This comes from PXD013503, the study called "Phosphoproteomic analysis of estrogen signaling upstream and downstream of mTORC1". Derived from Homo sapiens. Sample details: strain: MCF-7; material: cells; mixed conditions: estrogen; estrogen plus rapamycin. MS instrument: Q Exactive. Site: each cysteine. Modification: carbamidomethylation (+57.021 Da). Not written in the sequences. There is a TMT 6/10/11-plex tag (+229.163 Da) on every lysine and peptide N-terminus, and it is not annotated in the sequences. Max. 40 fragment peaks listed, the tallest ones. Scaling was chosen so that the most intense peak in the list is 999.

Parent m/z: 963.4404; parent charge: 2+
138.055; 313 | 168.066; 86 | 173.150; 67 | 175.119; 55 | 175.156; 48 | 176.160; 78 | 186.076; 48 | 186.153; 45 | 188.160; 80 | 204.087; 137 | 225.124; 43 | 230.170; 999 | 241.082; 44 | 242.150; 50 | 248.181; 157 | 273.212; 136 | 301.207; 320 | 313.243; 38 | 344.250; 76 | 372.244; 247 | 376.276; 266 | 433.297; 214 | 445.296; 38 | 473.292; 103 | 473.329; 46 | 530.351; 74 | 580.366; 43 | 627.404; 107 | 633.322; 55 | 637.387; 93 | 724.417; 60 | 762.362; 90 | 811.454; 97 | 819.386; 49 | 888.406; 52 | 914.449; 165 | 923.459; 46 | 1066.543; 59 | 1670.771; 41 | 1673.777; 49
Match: AATCEGS[+79.9663]ESSGFGK 0.95
Theoretical neutral mass: 1924.8644 Da; Explained intensity: 67%; Protein match: Centrosomal protein of 131 kDa (CEP131, Q9UPN4); Taxon: Homo sapiens; Precursor neutral mass: 1924.866 Da; Stretches of unproven order: S7-E8
Assigned peaks: whole tag = 230.170; a1 = 273.212; b1 = 301.207; a2 = 344.250; b2 = 372.244; y1 = 376.276; y2 = 433.297; a3 = 445.296; b3 = 473.292; y3 = 580.366; b4 = 633.322; y4 = 637.387; y5 = 724.417; b5 = 762.362; y6 = 811.454; b6 = 819.386; b7-H3PO4 = 888.406; p-H3PO4++ = 914.449; y7-NH3 = 923.459; y9-H3PO4 = 1066.543